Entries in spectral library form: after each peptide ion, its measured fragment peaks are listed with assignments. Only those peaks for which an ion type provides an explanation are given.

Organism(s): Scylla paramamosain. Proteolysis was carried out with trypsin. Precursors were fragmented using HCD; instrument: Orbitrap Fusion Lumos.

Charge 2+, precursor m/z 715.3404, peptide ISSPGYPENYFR
102.055 17 imm(E)
112.087 13 imm(R-NH3)
120.081 55 imm(F)
136.076 92 imm(Y)
158.092 20 y1-NH3
173.128 21 a2
175.119 100 y1
183.113 31 b2-H2O
201.123 20 b2
224.103 25 SPG-H2O internal
242.114 20 SPG internal
318.144 15 PGY internal
341.145 30 PEN internal
599.292 24 y4
728.334 14 y5
808.363 10 y6-NH3
825.388 92 y6
1045.472 20 y8
Probability correct: 0.99

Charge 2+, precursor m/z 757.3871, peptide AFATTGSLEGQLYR
101.071 15 imm(Q)
120.081 81 imm(F)
136.076 13 imm(Y)
145.097 6 AT-CO internal
155.081 7 AT-H2O internal
158.092 8 y1-NH3
159.076 6 TG internal
173.092 12 AT internal
175.119 40 y1
186.087 11 GQ internal
191.118 100 a2
201.123 5 SL internal
219.113 85 b2
228.097 5 TGS-H2O internal
246.108 5 TGS internal
290.150 14 b3
297.119 9 EGQ-H2O internal
299.171 9 GQL internal
302.150 12 FAT-H2O internal
315.130 7 EGQ internal
320.160 5 FAT internal
321.155 14 y2-NH3
338.182 13 y2
373.187 5 b4-H2O
428.212 5 LEGQ internal
434.239 9 y3-NH3
451.266 9 y3
579.324 5 y4
636.345 65 y5
747.376 5 y6-H2O
765.388 40 y6
878.472 28 y7
965.504 27 y8
1004.515 7 y9-H2O
1022.525 82 y9
1105.563 7 y10-H2O
1123.573 56 y10
1224.621 34 y11
1277.647 6 y12-H2O
1295.657 24 y12
Probability correct: 0.99